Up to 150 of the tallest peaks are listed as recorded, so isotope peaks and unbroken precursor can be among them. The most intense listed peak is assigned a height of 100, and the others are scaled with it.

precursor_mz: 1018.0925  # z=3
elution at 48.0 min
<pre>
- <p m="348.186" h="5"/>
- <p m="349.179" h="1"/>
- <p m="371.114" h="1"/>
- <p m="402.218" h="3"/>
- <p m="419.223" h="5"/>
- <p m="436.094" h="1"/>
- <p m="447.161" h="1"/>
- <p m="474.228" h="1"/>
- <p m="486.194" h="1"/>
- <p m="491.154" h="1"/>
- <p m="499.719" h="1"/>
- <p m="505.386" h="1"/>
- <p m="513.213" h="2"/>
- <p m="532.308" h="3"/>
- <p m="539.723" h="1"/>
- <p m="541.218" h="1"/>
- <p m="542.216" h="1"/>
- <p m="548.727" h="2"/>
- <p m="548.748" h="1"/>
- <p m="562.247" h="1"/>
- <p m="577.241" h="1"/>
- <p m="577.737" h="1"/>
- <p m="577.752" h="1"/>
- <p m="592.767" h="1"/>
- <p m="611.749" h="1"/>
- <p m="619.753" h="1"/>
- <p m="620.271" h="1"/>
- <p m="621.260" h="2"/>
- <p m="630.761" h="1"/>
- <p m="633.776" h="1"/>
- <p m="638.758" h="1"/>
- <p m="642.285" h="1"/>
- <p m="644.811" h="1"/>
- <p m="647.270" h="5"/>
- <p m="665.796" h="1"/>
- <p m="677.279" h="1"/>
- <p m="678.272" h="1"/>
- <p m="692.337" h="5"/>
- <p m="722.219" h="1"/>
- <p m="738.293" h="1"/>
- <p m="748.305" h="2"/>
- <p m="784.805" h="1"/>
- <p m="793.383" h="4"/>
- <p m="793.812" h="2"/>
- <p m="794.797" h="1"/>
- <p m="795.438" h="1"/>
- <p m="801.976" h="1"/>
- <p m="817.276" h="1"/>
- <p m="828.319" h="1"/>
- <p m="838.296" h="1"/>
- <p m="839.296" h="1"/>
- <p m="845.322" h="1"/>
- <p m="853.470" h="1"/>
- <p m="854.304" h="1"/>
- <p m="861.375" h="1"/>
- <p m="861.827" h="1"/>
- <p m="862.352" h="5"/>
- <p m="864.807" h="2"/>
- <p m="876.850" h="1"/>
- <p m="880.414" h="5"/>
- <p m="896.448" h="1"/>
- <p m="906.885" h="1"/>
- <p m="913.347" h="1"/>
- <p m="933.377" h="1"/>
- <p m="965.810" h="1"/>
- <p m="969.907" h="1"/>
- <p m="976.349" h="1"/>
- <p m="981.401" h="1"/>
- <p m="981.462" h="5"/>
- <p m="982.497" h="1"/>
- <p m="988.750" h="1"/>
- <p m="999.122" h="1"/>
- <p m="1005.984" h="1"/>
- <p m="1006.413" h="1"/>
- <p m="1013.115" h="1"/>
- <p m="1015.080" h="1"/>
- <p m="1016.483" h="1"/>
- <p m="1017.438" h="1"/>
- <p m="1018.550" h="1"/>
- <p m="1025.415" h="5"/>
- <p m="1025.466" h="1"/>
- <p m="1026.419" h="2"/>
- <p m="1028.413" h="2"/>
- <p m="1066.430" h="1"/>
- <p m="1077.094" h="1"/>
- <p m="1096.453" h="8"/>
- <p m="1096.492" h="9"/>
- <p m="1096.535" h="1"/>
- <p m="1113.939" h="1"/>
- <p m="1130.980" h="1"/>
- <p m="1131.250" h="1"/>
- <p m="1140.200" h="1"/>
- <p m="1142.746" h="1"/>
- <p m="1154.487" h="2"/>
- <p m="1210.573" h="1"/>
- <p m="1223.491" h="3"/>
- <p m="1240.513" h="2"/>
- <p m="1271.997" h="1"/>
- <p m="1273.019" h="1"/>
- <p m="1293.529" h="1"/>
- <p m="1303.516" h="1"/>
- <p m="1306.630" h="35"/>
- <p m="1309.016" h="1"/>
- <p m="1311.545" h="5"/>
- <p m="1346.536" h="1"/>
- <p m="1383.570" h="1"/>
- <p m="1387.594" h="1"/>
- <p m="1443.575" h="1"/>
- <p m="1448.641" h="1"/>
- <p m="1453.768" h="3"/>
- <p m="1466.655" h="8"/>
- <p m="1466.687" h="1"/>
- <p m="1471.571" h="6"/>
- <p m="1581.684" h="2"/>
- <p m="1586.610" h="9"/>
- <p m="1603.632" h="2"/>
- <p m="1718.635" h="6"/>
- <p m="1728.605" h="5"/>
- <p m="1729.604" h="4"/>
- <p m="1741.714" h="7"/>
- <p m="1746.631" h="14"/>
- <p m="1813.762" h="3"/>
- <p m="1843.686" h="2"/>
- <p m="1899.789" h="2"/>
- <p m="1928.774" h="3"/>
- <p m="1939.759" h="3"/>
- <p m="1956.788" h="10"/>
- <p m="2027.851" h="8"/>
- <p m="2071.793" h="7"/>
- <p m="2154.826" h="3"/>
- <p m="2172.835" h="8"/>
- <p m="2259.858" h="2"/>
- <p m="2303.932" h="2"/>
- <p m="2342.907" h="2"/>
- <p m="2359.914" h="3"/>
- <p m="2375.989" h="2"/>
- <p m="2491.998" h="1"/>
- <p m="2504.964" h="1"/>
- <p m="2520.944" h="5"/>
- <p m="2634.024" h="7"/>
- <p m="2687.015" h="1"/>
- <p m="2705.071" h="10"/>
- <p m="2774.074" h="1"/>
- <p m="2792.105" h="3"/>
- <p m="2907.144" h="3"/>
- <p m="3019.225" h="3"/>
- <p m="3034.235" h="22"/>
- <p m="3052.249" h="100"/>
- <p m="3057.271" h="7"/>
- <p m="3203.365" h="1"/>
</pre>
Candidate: KC[Carbamidomethyl]IC[Carbamidomethyl]DANYAGSAC[Carbamidomethyl]DC[Carbamidomethyl]PLDTSTC[Carbamidomethyl]LASNK
Est. probability: 0.99
Modifications: carbamidomethylation on C2, carbamidomethylation on C4, carbamidomethylation on C13, carbamidomethylation on C15 and carbamidomethylation on C22 | Elemental formula: C120H194N36O47S5 | Precursor mass error: +1.8 ppm | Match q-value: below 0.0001
Explained peaks: 3052.249 parent, 1306.630 y12, 1746.631 b15, 2705.071 b24, 1956.788 b17, 1096.492 y10, 1586.610 b14, 1466.655 y13, 2172.835 b19, 2027.851 y19, 1096.453 b9, 2071.793 b18, 1741.714 y15, 2634.024 b23, 1718.635 a15, 1471.571 b13, 348.186 y3, 2520.944 b22, 419.223 y4, 1311.545 b12, 981.462 y9, 692.337 y6, 880.414 y8, 647.270 b12-H2O++, 1025.415 b8, 862.352 b7, 1728.605 b15-H2O, 793.383 y7, 1729.604 b15-H2O 13C, 1939.759 b17-NH3, 1223.491 b11-NH3, 532.308 y5, 402.218 b3, 2792.105 b25, 1928.774 a17, 2154.826 b19-H2O, 2907.144 y26-NH3, 1581.684 y14, 748.305 b6, 1899.789 y17, 864.807 b15-H2O++, 793.812 b14++, 1240.513 b11, 2342.907 b21-H2O, 2375.989 y22, 548.727 b9++, 1843.686 b16, 2259.858 b20, 1026.419 b8 13C, 513.213 b8++, 577.737 b10++ 13C, 2774.074 b25-H2O, 577.241 b10++, 611.749 b11-H2O++, 562.247 b4, 1443.575 a13, 784.805 b14-H2O++, 845.322 b7-NH3, 1309.016 b23-NH3++, 906.885 y16++, 1448.641 y13-H2O, 644.811 y12-H2O++, 436.094 int(C[Carbamidomethyl]DC[Carbamidomethyl]), 539.723 b9-H2O++, 1293.529 b12-H2O, 969.907 y18-H2O++, 913.347 b16-H2O++, 677.279 b5, 548.748 y10++

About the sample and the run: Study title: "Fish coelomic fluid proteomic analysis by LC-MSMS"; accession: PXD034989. Proteolytic enzyme: trypsin. Recorded on timsTOF Pro.